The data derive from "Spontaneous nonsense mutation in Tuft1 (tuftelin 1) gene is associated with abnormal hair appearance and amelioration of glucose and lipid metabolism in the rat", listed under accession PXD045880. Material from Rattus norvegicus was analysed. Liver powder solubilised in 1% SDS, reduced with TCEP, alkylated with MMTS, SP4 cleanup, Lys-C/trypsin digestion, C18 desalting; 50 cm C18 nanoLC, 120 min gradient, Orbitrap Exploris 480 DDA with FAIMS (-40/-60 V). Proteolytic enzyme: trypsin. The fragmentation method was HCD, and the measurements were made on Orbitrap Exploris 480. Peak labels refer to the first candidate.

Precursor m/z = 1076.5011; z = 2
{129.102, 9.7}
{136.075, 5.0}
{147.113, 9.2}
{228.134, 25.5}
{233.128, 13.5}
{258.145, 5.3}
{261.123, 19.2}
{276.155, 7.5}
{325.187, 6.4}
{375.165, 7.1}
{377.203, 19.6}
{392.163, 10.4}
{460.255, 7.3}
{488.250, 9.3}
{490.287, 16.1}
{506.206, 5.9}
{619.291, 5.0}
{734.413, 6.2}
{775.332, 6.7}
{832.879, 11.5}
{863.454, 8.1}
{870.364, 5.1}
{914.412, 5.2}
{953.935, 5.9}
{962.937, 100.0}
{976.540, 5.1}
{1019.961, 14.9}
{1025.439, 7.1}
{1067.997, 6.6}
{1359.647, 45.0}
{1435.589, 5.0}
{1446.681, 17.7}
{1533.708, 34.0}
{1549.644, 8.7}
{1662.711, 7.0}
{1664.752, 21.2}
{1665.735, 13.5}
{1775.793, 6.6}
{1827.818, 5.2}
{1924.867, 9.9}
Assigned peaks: 147.113 [y1 +K]; 276.155 [y2 +E]; 377.203 [y3 +T]; 490.287 [y4 +L]; 734.413 [y6 +MI]; 863.454 [y7 +E]; 976.540 [y8 +I]; 1359.647 [y11 +PC(mmts)H]; 1446.681 [y12 +S]; 1533.708 [y13 +S]; 1664.752 [y14 +M]; 832.879 [y14 2+]; 1827.818 [y15 +Y]; 914.412 [y15 2+]; 1924.867 [y16 +P]; 962.937 [y16 2+]; 1019.961 [y17 2+ +N]; 228.134 [b2 +IN]; 325.187 [b3 +P]; 488.250 [b4 +Y]; 619.291 [b5 +M]; 1549.644 [b13]; 1662.711 [b14 +I]; 1775.793 [b15 +L]; 129.102 [y1-H2O]; 258.145 [y2-H2O]; 953.935 [y16-H2O 2+]; 460.255 [a4]; 1067.997 [parent-NH3 2+]; 233.128 [PY-CO internal]; 261.123 [PY internal]; 375.165 [NPY internal]; 392.163 [PYM internal]; 506.206 [NPYM internal]; 136.075 [Y immonium]
Proposed peptide: INPYMSSPC(mmts)HIEMILTEK
Match confidence: 99%
PTMs: methylthio (MMTS) blocking on C9 | Chemical formula: C93H150N22O28S4 | Error: +0.2 ppm | Matched intensity: 93% | Cleavages seen: 15 of 17 | Measured neutral mass: 2150.988 Da | Order not shown by the fragments: P8-H10